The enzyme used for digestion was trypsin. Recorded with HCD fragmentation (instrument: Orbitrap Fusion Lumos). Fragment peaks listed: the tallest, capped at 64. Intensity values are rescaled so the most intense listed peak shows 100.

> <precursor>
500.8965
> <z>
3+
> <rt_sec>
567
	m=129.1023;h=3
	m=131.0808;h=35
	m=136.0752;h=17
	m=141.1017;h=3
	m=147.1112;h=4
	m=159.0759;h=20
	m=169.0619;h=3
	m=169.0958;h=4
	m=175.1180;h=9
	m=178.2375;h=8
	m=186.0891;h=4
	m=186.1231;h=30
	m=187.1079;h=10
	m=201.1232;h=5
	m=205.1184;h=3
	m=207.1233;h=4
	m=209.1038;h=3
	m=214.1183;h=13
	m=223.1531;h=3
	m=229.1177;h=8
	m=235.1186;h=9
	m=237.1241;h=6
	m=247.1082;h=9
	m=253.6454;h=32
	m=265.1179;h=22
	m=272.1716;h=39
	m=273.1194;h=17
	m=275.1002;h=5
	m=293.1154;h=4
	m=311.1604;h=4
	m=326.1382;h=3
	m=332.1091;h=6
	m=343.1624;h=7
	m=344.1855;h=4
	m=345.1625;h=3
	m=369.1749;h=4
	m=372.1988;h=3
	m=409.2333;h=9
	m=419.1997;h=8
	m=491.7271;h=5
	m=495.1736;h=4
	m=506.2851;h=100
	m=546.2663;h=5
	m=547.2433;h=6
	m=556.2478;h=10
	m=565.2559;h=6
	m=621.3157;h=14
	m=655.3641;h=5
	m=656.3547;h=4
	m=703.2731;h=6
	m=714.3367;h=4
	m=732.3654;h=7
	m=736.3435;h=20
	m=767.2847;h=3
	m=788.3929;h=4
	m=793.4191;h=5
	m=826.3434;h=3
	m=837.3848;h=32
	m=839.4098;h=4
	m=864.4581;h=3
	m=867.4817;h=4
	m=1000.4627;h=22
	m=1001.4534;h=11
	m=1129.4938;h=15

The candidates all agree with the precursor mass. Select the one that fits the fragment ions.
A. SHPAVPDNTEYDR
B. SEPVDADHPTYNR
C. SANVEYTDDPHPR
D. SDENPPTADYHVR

C, sequence SANVEYTDDPHPR. Ion types: b and y; matched: 1 for A, 1 for B, 16 for C and 2 for D.

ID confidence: high
Annotated peaks:
  131.0808 a(2)
  136.0752 immonium Y
  159.0759 b(2)
  175.1180 y(1)
  186.0891 internal AN
  186.1231 internal NV-CO
  201.1232 internal VE-CO
  205.1184 y(3)++
  207.1233 internal PH-CO
  214.1183 internal NV
  229.1177 internal VE
  235.1186 internal PH
  237.1241 internal YT-CO
  247.1082 internal YT-H2O
  253.6454 y(4)++
  265.1179 internal YT
  272.1716 y(2)
  273.1194 b(3)
  293.1154 internal EY
  311.1604 y(5)++
  332.1091 internal TDD
  343.1624 internal NVE
  409.2333 y(3)
  419.1997 y(7)++
  491.7271 y(8)-H2O++
  495.1736 internal YTDD
  506.2851 y(4)
  556.2478 y(9)-H2O++
  565.2559 y(9)++
  621.3157 y(5)
  736.3435 y(6)
  837.3848 y(7)
  1000.4627 y(8)
  1129.4938 y(9)